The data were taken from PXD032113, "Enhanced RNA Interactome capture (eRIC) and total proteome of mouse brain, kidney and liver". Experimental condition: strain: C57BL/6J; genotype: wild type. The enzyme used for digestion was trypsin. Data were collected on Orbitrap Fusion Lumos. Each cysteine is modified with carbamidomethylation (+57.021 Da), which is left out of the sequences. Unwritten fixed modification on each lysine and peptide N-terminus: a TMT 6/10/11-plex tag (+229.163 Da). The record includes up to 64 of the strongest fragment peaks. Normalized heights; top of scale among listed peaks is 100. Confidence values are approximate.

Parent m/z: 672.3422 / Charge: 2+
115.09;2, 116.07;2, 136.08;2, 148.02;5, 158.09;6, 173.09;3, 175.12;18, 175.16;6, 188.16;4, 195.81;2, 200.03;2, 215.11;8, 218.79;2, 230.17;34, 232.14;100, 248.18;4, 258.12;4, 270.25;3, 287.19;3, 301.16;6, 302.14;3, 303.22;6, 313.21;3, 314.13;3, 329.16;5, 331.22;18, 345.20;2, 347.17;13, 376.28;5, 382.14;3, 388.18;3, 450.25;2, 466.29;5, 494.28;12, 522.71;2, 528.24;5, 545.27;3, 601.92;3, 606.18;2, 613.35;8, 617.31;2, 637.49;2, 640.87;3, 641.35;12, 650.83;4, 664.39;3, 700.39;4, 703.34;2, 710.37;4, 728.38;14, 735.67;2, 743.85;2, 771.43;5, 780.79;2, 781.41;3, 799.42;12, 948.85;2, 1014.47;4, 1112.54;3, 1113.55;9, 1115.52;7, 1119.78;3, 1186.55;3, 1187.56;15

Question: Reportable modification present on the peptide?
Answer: Yes. Reportable: deamidation on N8.

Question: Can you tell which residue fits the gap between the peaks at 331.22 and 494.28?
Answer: For a gap of 163.06, the match is tyrosine (Y), with residue mass 163.06.

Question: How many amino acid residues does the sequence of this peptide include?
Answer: A total of 10 residues.

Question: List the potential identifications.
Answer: TYFSAPTN(+0.98)GR
Est. probability: 99%

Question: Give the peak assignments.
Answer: 136.08 is imm Y, 158.09 is y1-NH3, 175.12 is y1, 215.11 is y2-NH3, 230.17 is cleaved tag, 232.14 is y2, 303.22 is a1, 314.13 is internal PTN(+0.98), 329.16 is y3-H2O, 331.22 is b1, 347.17 is y3, 466.29 is a2, 494.28 is b2, 528.24 is y5-NH3, 545.27 is y5, 613.35 is a3, 641.35 is b3, 700.39 is a4, 703.34 is y7, 710.37 is b4-H2O, 728.38 is b4, 771.43 is a5, 781.41 is b5-H2O, 799.42 is b5, 1112.54 is b8

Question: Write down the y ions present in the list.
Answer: y1, y2, y3, y5 and y7.

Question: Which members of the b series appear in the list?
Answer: b1, b2, b3, b4, b5 and b8.

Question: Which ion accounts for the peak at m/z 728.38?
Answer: The peak at m/z 728.38 belongs to b4, i.e. the first 4 residues (TYFS), charge 1+.

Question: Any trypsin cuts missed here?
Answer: The peptide contains none.